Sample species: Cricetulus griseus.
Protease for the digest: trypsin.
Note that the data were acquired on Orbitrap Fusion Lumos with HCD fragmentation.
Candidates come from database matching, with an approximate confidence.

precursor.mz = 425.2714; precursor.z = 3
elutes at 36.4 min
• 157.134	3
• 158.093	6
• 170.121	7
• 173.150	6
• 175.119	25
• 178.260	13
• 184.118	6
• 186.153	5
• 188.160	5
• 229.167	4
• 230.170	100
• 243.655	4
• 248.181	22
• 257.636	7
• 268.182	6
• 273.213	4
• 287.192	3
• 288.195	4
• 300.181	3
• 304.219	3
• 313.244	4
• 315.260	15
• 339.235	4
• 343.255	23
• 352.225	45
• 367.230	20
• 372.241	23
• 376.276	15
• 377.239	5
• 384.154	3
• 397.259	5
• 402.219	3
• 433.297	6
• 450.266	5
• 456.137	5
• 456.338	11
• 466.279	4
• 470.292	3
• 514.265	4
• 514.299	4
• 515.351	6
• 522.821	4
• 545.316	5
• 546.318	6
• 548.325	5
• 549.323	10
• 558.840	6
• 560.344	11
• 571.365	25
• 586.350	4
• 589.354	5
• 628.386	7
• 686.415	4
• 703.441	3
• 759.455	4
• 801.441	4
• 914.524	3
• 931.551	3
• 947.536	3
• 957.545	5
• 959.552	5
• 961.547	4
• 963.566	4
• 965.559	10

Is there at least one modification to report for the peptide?
Yes, report a TMT 6/10/11-plex tag on the N-terminus and a TMT 6/10/11-plex tag on K6.

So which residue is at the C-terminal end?
Arginine (R).

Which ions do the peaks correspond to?
175.119 y1 +R
703.441 y4 +GNK[TMT6plex]
352.225 y4(2+)
931.551 y6 +LD
466.279 y6(2+)
343.255 b1 +[TMT6plex]-I
456.338 b2 +L
571.365 b3 +D
628.386 b4 +G
158.093 y1-NH3
515.351 y2-NH3
686.415 y4-NH3
801.441 y5-NH3
914.524 y6-NH3
315.260 a1
230.170 whole tag

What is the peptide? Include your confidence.
1. [TMT6plex]-ILDGNK[TMT6plex]R: very likely, 95%

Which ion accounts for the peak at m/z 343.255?
The ion b1 gives the peak at m/z 343.255; it corresponds to the first residue (I), charge 1+.

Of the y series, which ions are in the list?
y1, y4 and y6.

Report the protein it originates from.
Transportin-2 isoform X7 (Tnpo2, A0A9J7FKS6), residues 486 to 492.